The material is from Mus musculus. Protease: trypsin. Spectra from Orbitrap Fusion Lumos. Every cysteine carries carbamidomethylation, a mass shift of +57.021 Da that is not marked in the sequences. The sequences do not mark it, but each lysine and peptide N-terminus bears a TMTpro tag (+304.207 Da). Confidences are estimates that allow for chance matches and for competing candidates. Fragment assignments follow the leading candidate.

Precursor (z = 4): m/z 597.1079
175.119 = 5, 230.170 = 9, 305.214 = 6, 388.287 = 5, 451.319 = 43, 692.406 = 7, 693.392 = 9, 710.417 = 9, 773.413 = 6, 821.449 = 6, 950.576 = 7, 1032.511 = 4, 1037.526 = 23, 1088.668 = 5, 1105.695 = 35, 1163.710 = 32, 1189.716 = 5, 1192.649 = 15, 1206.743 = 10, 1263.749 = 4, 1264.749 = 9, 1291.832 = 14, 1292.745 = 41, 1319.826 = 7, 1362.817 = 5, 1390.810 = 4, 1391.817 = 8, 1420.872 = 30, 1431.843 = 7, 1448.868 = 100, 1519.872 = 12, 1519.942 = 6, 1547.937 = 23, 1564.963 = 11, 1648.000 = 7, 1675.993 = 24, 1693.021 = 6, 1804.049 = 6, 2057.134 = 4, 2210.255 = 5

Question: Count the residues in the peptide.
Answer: Residue count: 12.

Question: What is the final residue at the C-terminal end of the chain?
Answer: Lysine (K).

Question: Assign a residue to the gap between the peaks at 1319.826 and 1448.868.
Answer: A residue mass of 129.043, that of glutamate (E), matches the observed gap of 129.042.

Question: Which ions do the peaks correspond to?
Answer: 451.319 is y1; 710.417 is y3; 1105.695 is b4; 1206.743 is b5; 1319.826 is b6; 1448.868 is b7; 1547.937 is b8; 1675.993 is b9; 1804.049 is b10; 692.406 is y3-H2O; 693.392 is y3-NH3; 821.449 is y4-NH3; 1088.668 is b4-NH3; 1189.716 is b5-NH3; 1431.843 is b7-NH3; 1291.832 is a6; 1420.872 is a7; 1519.942 is a8; 1648.000 is a9; 305.214 is tag ion

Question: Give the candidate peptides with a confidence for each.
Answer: RKPDTIEVQQMK (very strong)

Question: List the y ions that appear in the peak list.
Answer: y1 and y3.